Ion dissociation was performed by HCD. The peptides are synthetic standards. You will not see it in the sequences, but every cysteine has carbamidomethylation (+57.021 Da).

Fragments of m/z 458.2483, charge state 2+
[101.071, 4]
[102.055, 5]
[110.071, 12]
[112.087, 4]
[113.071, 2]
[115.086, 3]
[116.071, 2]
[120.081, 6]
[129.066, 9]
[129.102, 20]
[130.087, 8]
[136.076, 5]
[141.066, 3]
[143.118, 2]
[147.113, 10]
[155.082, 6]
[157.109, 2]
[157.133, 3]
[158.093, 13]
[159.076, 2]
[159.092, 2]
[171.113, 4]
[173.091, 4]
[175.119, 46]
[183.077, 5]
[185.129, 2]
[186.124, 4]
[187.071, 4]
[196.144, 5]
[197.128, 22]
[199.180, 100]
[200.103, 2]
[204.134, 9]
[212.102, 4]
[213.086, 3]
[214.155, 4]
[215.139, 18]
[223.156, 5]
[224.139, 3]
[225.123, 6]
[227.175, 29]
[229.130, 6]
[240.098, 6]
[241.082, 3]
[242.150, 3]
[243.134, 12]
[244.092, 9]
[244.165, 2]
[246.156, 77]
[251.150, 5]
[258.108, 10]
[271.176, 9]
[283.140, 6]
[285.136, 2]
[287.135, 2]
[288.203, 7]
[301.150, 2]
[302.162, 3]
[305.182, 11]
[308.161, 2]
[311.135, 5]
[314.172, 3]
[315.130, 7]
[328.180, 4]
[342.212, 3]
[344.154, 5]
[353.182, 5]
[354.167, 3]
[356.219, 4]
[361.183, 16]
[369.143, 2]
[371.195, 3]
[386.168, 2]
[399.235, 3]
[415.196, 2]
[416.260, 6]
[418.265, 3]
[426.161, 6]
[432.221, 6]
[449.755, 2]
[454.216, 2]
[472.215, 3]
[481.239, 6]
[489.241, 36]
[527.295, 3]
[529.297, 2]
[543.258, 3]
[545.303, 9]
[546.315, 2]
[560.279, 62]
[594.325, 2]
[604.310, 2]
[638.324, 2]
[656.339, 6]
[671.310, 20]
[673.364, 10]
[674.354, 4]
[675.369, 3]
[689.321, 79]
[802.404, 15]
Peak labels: 101.071 (AG-CO internal), 102.055 (E immonium), 112.087 (R-NH3 immonium), 129.066 (AG internal), 157.109 (y1-H2O), 158.093 (y1-NH3), 159.076 (AD-CO internal), 175.119 (y1), 187.071 (AD internal), 199.180 (a2), 200.103 (AGA internal), 215.139 (LE-CO internal), 225.123 (LE-H2O internal), 227.175 (b2), 229.130 (y2-NH3), 240.098 (EAG-H2O internal), 243.134 (LE internal), 244.092 (GAD internal), 246.156 (y2), 258.108 (EAG internal), 314.172 (LEA internal), 315.130 (AGAD internal), 344.154 (y3-NH3), 356.219 (b3), 361.183 (y3), 371.195 (LEAG internal), 415.196 (y4-NH3), 432.221 (y4), 472.215 (y5-NH3), 489.241 (y5), 543.258 (y6-NH3), 560.279 (y6), 671.310 (y7-H2O), 689.321 (y7), 802.404 (y8)
Peptide: LLEAGADAR (secure)
Modifications: none
Error: -0.1 ppm
Matched intensity: 67%
Observed mass: 914.482 Da